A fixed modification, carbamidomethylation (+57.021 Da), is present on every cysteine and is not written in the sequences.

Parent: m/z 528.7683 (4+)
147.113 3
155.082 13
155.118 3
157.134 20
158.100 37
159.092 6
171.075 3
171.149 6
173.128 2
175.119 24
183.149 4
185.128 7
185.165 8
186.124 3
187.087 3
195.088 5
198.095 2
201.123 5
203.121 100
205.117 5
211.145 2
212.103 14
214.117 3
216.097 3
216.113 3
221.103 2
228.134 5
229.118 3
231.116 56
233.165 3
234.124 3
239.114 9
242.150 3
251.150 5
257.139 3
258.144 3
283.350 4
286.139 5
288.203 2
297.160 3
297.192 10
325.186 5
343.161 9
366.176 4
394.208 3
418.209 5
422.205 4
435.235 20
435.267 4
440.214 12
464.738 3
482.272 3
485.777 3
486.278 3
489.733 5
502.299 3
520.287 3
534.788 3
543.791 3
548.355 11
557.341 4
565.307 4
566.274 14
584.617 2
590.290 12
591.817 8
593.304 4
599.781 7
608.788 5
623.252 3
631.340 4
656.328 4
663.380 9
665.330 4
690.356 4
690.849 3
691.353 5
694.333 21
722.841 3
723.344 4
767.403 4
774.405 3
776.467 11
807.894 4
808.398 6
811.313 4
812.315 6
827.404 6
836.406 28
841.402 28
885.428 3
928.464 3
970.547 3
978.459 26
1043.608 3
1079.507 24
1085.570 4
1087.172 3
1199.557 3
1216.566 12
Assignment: MVIPGGIDIHTHFQMPYR, 99%
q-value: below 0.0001; Protein: Dihydropyrimidinase like 3 (dpysl3, A0A8C4HKY2); Protein positions: 173-190; Order not shown by the fragments: M1-V2, G6-I7, P16-Y17
Ion assignments: int. PG = 155.082, y1 = 175.119, int. IP-CO = 183.149, int. ID-CO = 201.123, a2 = 203.121, int. IP = 211.145, int. PGG = 212.103, int. HT-H2O = 221.103, int. GGI = 228.134, int. ID = 229.118, b2 = 231.116, int. HT = 239.114, int. IH = 251.150, int. GID = 286.139, int. IPGG = 325.186, int. GGID = 343.161, int. DIH = 366.176, y3-NH3 = 418.209, y3 = 435.235, int. PGGID = 440.214, y7(2+) = 489.733, y4 = 566.274, y15(3+) = 590.290, y9-H2O(2+) = 599.781, y9(2+) = 608.788, y10-H2O(2+) = 656.328, y10(2+) = 665.330, y5 = 694.333, y11(2+) = 722.841, y11(2+)+i = 723.344, y13(2+) = 807.894, y13(2+)+i = 808.398, y14-H2O(2+) = 827.404, y14(2+) = 836.406, y6 = 841.402, y7 = 978.459, y8 = 1079.507, y9 = 1216.566

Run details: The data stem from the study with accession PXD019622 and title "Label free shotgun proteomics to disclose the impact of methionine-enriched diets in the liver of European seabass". Taxonomy: Dicentrarchus labrax. Conditions of this sample: material: liver; time: 85 days of feeding. Proteolysis: trypsin. Analysis was carried out on Q Exactive.